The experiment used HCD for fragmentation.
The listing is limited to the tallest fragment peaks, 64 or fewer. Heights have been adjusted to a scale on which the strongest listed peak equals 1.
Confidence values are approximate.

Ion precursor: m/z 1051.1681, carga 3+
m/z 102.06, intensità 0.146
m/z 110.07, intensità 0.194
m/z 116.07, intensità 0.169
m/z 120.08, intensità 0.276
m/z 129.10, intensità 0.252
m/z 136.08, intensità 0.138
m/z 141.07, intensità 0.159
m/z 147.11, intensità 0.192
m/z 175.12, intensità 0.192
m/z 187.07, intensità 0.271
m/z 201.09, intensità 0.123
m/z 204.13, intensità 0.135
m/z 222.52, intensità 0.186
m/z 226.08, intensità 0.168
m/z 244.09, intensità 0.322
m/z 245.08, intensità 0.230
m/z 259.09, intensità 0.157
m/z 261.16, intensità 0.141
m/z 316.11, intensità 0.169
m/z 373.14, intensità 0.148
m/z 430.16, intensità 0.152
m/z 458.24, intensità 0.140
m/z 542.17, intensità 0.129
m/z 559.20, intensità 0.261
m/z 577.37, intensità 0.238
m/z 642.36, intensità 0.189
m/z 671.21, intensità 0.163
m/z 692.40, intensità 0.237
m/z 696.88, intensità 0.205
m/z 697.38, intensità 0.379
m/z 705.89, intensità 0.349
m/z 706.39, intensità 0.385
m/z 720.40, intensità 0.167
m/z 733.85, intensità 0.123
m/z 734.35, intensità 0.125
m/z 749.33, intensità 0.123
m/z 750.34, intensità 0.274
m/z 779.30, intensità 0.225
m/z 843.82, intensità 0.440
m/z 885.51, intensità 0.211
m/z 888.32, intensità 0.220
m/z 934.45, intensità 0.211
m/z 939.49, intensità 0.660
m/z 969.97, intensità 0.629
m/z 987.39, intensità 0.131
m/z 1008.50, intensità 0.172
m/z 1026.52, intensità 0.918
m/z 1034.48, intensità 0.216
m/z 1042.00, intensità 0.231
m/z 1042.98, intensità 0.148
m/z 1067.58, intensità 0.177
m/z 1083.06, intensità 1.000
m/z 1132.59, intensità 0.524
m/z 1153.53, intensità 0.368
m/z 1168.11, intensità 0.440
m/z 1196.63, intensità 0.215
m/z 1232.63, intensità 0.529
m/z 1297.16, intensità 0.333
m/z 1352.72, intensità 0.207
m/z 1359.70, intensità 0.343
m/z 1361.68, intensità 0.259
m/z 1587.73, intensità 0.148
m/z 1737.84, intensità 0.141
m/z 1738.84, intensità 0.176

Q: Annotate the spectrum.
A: 102.06 = immonium E, 110.07 = immonium H, 129.10 = y1-H2O, 147.11 = y1, 187.07 = b2, 201.09 = internal EA, 204.13 = y2, 226.08 = internal EN-H2O, 244.09 = internal EN, 245.08 = internal DE, 259.09 = internal EE, 316.11 = b3, 373.14 = internal ENE, 430.16 = b4, 542.17 = b5-NH3, 559.20 = b5, 642.36 = y6, 671.21 = b6-NH3, 888.32 = b8, 934.45 = y17²⁺, 939.49 = y9, 969.97 = y18²⁺, 987.39 = b9, 1026.52 = y19²⁺, 1067.58 = y10, 1083.06 = y20²⁺, 1132.59 = y21²⁺, 1168.11 = y22²⁺, 1196.63 = y11, 1232.63 = y23²⁺, 1297.16 = y24²⁺, 1352.72 = y13, 1361.68 = y25²⁺

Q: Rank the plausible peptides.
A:
- ADENEEEAVILAQEEEGVEKPAETHLSGK | 99%

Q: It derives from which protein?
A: DDRGK domain-containing protein 1 (DDRGK1, Q96HY6), residues 88 to 116.

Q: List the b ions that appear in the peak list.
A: b2, b3, b4, b5, b8 and b9.